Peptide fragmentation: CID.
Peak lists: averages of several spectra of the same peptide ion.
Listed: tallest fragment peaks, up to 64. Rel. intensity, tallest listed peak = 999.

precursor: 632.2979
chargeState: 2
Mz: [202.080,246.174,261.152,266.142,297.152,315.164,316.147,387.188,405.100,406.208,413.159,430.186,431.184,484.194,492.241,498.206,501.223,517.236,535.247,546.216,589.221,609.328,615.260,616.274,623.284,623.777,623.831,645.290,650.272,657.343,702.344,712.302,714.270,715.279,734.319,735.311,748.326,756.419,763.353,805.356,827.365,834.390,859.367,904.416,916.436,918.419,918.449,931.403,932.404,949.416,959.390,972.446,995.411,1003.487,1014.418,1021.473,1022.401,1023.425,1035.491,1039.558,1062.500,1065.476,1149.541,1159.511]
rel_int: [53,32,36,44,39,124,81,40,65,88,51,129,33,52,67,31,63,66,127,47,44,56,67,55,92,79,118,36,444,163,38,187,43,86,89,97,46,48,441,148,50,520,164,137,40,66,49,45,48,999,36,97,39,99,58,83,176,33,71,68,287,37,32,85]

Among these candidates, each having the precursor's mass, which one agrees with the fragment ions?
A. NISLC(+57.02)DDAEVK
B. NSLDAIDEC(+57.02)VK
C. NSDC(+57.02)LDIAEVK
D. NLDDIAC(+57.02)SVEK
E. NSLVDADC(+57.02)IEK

NSLDAIDEC(+57.02)VK, listed as B. Count the b and y ions that match: 4 for A, 13 for B, 4 for C, 1 for D and 6 for E.

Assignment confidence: 99%
Ion assignments:
y2+ 246.174
y3+ 406.208
y4+ 535.247
y5+ 650.272
y6+ 763.353
y7+ 834.390
y8+ 949.416
y9+ 1062.500
y10+ 1149.541
b2+ 202.080
b3+ 315.164
b4+ 430.186
b5+ 501.223
y4-H2O+ 517.236
y8-H2O+ 931.403
b3-H2O+ 297.152
b4-NH3+ 413.159
b5-NH3+ 484.194
b7-NH3+ 712.302
precursor-H2O++ 623.284
precursor-NH3++ 623.777
int. SLD 316.147
int. SLDA 387.188
int. DEC(+57.02) 405.100
b4+ M+1 431.184
y8-H2O+ M+1 932.404